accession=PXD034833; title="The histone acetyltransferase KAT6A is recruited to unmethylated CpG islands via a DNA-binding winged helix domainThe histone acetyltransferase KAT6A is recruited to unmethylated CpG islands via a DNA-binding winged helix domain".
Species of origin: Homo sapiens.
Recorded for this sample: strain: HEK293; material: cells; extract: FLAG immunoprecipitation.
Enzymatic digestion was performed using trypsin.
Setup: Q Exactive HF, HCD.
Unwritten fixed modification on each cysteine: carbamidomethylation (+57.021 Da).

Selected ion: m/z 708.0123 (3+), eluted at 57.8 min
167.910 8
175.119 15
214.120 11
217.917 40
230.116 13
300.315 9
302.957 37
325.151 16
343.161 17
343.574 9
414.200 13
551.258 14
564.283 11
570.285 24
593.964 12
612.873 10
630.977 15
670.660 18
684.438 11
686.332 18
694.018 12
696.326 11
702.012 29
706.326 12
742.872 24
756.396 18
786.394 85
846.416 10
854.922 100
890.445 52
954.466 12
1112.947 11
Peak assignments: 854.922: y(14)^2, 786.394: y(13)^2, 890.445: y(15)^2, 702.012: parent-H2O^3, 742.872: y(12)^2, 686.332: y(11)^2, 343.161: b(3), 325.151: b(3)-H2O, 175.119: y(1), 551.258: b(5), 414.200: b(4), 230.116: internal TQ, 593.964: y(15)^3, 954.466: y(16)^2, 846.416: y(14)-NH3^2
Shortlist:
1. [+42.0106]-ATQAHSLSYAGCNFLRQR (0.90)
Mods: acetylation on the N-terminus | Calculated monoisotopic mass: 2121.0174 Da | Matched intensity: 62% | Backbone bonds with an ion: 7 of 17 | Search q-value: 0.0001 | Measured neutral mass: 2121.015 Da